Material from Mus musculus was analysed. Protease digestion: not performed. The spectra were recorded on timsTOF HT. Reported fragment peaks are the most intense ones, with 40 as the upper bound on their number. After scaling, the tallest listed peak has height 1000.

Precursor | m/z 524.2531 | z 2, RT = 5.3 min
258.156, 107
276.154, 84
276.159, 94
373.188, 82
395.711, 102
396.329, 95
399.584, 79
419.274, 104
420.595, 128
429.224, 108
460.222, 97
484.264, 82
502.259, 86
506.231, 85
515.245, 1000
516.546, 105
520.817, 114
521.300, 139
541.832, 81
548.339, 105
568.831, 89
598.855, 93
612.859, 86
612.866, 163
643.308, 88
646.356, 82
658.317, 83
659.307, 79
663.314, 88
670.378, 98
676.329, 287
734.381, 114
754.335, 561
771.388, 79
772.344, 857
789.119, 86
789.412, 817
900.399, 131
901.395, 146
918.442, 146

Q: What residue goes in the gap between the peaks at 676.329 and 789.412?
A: That is a gap of 113.083, so it matches leucine or isoleucine (L/I) (residue mass 113.084).

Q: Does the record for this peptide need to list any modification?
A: Modifications to report: none.

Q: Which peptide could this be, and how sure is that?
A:
- EELERDEK [0.99]

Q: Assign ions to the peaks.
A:
276.154 → y2
676.329 → y5
789.412 → y6
918.442 → y7
772.344 → b6
901.395 → b7
658.317 → y5-H2O
659.307 → y5-NH3
771.388 → y6-H2O
754.335 → b6-H2O
515.245 → p-H2O 2+

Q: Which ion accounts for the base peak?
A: At m/z 515.245 the ion is p-H2O 2+, which denotes the whole peptide after loss of water.

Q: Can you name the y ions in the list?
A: y2, y5, y6 and y7.

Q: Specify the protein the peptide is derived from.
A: Pyruvate dehydrogenase E1 component subunit beta, mitochondrial (Pdhb, Q9D051), residues 45 to 52.